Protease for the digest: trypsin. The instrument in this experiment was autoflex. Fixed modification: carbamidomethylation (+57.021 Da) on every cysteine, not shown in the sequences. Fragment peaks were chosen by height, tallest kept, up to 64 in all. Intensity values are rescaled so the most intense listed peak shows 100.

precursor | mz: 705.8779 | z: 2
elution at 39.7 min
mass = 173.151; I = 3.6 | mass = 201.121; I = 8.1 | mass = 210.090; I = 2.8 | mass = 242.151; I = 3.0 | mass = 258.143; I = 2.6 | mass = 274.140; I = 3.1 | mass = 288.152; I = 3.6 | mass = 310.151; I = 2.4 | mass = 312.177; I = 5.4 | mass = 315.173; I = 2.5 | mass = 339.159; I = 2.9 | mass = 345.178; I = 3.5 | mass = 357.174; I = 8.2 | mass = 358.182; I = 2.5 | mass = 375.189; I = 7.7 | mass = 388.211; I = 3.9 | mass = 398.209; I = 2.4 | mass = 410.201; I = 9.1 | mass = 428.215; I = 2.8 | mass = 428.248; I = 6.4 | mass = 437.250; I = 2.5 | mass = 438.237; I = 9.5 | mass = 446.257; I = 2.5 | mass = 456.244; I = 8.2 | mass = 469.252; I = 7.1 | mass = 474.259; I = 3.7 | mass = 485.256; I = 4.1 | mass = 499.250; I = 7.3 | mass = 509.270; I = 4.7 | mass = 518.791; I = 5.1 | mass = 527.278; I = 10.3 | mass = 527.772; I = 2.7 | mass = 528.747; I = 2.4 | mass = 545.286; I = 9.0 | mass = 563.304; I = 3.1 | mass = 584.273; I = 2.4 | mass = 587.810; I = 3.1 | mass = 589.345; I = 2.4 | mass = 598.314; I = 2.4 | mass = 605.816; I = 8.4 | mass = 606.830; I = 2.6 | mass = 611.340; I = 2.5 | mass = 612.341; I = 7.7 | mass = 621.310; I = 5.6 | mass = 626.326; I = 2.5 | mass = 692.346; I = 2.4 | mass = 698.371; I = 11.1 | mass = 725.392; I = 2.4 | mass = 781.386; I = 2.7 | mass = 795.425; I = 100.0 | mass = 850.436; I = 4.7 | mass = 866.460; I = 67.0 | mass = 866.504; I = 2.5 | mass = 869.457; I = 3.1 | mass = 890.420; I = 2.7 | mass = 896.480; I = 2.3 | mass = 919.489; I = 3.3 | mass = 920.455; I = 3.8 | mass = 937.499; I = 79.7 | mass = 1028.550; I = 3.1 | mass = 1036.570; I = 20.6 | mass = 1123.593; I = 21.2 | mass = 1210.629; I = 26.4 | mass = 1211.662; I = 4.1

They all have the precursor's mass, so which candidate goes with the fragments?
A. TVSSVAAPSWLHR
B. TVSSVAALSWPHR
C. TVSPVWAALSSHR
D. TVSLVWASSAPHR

The answer is A, TVSSVAAPSWLHR. The number of matched b and y ions is 18 for A, 16 for B, 6 for C and 6 for D.

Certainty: 0.99
Labelled peaks:
201.121,b2
242.151,internal VAA
258.143,internal SVA
274.140,internal VSS
288.152,b3
312.177,y2
345.178,internal SSVA
357.174,b4-H2O
375.189,b4
398.209,y6(2+)
446.257,a5
456.244,b5-H2O
469.252,y8(2+)
474.259,b5
518.791,y9(2+)
527.278,b6-H2O
545.286,b6
598.314,b7-H2O
605.816,y11(2+)
611.340,y4
621.310,internal PSWLH
698.371,y5
795.425,y6
866.460,y7
919.489,y8-H2O
937.499,y8
1036.570,y9
1123.593,y10
1210.629,y11